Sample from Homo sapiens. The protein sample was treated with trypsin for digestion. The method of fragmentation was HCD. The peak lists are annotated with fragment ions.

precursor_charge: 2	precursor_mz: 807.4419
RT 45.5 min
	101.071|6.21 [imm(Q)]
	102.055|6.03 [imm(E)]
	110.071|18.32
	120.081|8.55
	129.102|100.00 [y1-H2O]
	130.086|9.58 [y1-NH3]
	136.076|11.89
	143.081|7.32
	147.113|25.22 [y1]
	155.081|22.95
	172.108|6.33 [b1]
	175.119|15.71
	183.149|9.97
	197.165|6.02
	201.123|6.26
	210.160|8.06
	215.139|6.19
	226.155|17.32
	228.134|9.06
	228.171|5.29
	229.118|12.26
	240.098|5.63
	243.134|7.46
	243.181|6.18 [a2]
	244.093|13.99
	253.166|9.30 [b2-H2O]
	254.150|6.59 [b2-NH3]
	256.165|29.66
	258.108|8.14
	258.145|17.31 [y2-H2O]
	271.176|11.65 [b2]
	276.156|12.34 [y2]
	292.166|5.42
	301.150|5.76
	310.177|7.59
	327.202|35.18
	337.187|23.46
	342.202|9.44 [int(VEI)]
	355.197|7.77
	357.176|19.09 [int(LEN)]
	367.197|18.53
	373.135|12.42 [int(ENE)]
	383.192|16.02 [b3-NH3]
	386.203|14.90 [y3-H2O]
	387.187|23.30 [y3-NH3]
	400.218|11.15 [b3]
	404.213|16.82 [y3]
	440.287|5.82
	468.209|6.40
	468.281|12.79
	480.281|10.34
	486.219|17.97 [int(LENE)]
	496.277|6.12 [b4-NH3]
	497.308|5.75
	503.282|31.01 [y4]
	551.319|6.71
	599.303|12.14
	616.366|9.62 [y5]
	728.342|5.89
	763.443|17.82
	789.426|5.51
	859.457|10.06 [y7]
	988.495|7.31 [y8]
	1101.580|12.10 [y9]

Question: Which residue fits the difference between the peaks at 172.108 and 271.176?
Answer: The gap amounts to 99.068; the matching residue is valine (V) at residue mass 99.068.

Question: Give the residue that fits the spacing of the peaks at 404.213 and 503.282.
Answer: The gap comes to 99.069. The residue that fits is valine (V), residue mass 99.068.

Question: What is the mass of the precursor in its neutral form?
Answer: 1612.869 Da, found by subtracting 1.00728 from the m/z and multiplying the difference by 2.

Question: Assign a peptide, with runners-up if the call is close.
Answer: (carb)-KVEILENEIVQEK 99%

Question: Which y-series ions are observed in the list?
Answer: y1, y2, y3, y4, y5, y7, y8 and y9.

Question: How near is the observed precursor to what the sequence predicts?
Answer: Calculated m/z: 807.4409; error: +1.3 ppm.

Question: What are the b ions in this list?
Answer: b1, b2 and b3.

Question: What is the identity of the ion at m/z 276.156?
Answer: Assignment for m/z 276.156: y2, i.e. the last 2 residues (EK), charge 1+.